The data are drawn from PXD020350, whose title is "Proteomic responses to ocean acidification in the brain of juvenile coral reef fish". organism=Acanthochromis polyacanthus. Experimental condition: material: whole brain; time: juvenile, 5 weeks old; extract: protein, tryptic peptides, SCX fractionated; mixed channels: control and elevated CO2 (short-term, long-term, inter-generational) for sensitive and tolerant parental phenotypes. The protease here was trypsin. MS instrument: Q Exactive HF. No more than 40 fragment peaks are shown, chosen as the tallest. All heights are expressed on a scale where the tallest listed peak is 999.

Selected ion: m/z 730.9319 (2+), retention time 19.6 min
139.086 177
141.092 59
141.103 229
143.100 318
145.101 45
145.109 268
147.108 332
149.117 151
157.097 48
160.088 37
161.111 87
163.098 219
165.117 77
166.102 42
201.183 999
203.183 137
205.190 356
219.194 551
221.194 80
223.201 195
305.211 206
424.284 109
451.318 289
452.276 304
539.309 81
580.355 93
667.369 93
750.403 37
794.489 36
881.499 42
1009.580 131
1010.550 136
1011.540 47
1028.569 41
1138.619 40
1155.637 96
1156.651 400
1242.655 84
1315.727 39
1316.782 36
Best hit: (+304.21)-FSQTLEK(+304.21) (99%)
Theoretical neutral mass: 1459.8496 Da
Error: -0.2 ppm
Intensity explained: 23%
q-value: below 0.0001
Protein match: Isocitrate dehydrogenase [NADP] (A0A3Q1G8R7)
Protein positions: 395-401
Measured neutral mass: 1459.849 Da
What each peak is:
139.086 177 ?
141.092 59 ?
141.103 229 ?
143.100 318 ?
145.101 45 ?
145.109 268 ?
147.108 332 ?
149.117 151 ?
157.097 48 ?
160.088 37 ?
161.111 87 ?
163.098 219 ?
165.117 77 ?
166.102 42 ?
201.183 999 ?
203.183 137 ?
205.190 356 ?
219.194 551 ?
221.194 80 ?
223.201 195 ?
305.211 206 intact tag
424.284 109 a1
451.318 289 y1
452.276 304 b1
539.309 81 b2
580.355 93 y2
667.369 93 b3
750.403 37 b4-H2O
794.489 36 y4
881.499 42 b5
1009.580 131 y6
1010.550 136 b6
1011.540 47 ?
1028.569 41 ?
1138.619 40 ?
1155.637 96 ?
1156.651 400 ?
1242.655 84 ?
1315.727 39 ?
1316.782 36 ?